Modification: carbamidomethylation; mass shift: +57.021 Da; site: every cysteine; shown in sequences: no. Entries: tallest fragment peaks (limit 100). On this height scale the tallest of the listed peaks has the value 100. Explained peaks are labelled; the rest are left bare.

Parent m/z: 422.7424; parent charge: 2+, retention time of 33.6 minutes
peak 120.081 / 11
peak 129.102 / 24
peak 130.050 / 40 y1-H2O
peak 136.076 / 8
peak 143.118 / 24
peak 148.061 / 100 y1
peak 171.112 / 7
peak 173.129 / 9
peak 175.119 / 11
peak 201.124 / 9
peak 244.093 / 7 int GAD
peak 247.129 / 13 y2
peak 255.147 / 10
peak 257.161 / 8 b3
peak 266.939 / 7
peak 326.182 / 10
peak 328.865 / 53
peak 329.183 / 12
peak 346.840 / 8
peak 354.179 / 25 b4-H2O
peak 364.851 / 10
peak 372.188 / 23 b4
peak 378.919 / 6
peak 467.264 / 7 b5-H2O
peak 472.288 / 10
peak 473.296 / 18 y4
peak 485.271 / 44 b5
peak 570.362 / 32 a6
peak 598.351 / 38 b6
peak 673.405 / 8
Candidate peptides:
1) KGADILVE [0.98]
Formula: C37H65N9O13; Calculated mass: 843.4702 Da; Precursor error: +0.1 ppm; Intensity explained: 60%; Cleavages seen: 5 of 7; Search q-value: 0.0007; Precursor neutral mass: 843.470 Da; Cleavage: one end was not made by the enzyme

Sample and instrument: Sample organism: Arabidopsis thaliana. Conditions of this sample: material: seedlings; time: 10 days growth; medium: liquid half-strength Murashige and Skoog with 1% sucrose; extract: microsomal fraction, anti-GFP immunoprecipitation. The digestion used trypsin. Instrument and fragmentation method: Q Exactive HF, HCD.